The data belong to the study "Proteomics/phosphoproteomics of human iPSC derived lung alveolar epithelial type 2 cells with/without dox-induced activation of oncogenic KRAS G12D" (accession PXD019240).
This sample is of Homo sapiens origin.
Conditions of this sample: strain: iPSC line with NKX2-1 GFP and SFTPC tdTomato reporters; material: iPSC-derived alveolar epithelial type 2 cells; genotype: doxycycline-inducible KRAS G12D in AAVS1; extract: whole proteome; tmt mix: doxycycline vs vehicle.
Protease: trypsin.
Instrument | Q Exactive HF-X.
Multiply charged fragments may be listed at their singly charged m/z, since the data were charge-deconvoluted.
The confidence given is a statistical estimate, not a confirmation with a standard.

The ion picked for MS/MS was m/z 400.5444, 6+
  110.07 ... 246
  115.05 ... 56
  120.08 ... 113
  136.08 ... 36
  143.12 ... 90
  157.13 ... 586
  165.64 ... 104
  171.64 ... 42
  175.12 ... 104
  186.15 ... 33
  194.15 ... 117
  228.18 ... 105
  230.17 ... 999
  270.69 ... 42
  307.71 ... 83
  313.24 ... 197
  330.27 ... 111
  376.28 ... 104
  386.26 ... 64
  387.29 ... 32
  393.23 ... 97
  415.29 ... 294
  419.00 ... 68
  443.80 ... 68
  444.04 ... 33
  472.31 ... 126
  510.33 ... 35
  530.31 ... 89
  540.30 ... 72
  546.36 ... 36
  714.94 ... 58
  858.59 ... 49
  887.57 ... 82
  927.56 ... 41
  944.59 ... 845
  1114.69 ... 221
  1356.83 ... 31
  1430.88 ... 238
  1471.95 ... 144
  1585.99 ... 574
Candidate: (tmt)-YFLHQSHEEREHAEK(tmt)
Assignment confidence: 0.60
Ion assignments:
110.07	immonium H
120.08	immonium F
136.08	immonium Y
230.17	tag ion
376.28	y1
393.23	b1
540.30	b2